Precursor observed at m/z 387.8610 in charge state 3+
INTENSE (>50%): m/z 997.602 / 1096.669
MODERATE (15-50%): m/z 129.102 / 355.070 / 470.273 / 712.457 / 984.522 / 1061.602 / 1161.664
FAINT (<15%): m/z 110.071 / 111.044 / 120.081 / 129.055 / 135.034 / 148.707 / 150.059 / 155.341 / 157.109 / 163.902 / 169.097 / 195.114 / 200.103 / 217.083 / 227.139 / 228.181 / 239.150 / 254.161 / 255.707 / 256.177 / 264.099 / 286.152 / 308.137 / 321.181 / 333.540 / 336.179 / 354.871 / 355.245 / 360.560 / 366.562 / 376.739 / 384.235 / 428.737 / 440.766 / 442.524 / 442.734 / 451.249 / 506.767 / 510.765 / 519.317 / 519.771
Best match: RVVDEREQM (prob. 90%)
Modifications: none
Formula: C46H80N16O17S
Precursor mass error: +0.3 ppm
Explained intensity: 13%
Backbone bonds with an ion: 5 of 8
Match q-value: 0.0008
Source protein: Synaptosomal-associated protein 25 (SNAP25, P60880)
Protein positions: 119-127
Protein's organism: Homo sapiens
Precursor neutral mass: 1160.561 Da
Residues the ladder does not order: R1-V2, E5-E7
Peaks accounted for: 120.081 [b_2-NH3²⁺], 150.059 [y_1], 228.181 [a_2], 239.150 [b_2-NH3], 256.177 [b_2], 355.245 [b_3], 442.734 [b_7²⁺], 470.273 [b_4], 506.767 [b_8²⁺]

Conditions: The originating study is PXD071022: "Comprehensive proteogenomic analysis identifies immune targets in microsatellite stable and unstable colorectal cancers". Sample species: Homo sapiens. The sample: material: primary tumor tissue (colon); clinical group: mucinous adenocarcinoma; extract: HLA class I peptides (W6/32 immunoprecipitation). The peptides were analyzed without enzymatic digestion. The instrument was Orbitrap Ascend.